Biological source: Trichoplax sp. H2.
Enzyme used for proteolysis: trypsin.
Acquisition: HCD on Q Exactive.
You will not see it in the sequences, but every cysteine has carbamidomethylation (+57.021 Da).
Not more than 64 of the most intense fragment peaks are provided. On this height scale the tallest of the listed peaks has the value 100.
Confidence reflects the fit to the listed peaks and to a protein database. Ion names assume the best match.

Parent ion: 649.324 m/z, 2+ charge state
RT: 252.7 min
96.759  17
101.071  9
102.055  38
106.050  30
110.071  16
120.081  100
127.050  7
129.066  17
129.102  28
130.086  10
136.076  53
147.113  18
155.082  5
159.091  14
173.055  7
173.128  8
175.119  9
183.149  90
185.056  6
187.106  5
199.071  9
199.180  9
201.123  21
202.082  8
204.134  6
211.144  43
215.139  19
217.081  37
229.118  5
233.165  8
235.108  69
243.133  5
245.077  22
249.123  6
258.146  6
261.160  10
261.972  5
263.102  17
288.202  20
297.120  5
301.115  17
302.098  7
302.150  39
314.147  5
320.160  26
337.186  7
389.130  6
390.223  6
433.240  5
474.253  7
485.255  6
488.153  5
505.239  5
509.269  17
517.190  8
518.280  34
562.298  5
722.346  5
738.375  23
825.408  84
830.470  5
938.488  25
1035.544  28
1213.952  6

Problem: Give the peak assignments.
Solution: 175.119 = y1 +R, 288.202 = y2 +L, 738.375 = y6, 825.408 = y7 +S, 938.488 = y8 +L, 1035.544 = y9 +P, 518.280 = y9++, 263.102 = b2 +DF, 509.269 = y9-H2O++, 235.108 = a2, 258.146 = internal LSG, 102.055 = E immonium, 120.081 = F immonium, 136.076 = Y immonium

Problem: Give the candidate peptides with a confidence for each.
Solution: DFPLSGYTELR (almost certain)

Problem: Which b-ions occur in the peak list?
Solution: b2.

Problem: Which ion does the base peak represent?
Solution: The m/z 120.081 peak is F immonium, meaning the immonium ion of phenylalanine.

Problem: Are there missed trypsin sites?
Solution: No missed cleavages.